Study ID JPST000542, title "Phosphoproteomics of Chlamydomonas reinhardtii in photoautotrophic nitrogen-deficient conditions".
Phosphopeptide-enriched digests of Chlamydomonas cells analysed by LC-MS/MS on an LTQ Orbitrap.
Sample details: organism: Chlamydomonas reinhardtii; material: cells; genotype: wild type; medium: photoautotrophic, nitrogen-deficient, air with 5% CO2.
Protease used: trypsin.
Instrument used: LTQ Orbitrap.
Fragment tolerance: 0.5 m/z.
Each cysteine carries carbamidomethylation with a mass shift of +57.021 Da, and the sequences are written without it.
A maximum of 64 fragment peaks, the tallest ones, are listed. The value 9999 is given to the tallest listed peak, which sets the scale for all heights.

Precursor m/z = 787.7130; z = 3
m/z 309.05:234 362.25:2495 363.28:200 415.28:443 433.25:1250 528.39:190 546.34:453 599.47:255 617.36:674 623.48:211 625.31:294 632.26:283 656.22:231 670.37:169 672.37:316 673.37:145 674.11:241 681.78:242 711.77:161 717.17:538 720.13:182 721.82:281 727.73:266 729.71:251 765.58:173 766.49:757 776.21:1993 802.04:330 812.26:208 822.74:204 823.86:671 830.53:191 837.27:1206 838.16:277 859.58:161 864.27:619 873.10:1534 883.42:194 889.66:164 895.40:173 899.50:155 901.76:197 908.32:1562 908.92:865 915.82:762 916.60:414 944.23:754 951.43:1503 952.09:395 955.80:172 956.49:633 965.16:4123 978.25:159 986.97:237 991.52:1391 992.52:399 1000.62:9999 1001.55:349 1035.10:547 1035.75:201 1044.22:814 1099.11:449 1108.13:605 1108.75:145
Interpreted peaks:
mz,ion
362.25,y3 +SQK
433.25,y4 +A
546.34,y5 +L
617.36,y6 +A
830.53,y9 +AAA
1000.62,y11 +VA
766.49,b16++
802.04,b17++ +A
837.27,b18++ +A
873.10,b19++ +A
908.32,b20++ +A
965.16,b21++ +L
1044.22,b23++ +AS
1108.13,b24++ +Q
415.28,y4-H2O
625.31,b6-H2O
632.26,b14-H3PO4++
823.86,b19-H3PO4++
951.43,b22-H3PO4++
991.52,b22-H2O++
363.28,y3 isotope
1001.55,y11 isotope
Shortlist:
  LPS[Phospho]AGHM[Oxidation]DAATAAAVAAAAALASQK	likely
  LPSAGHM[Oxidation]DAAT[Phospho]AAAVAAAAALASQK	unlikely
The fragments leave the site open.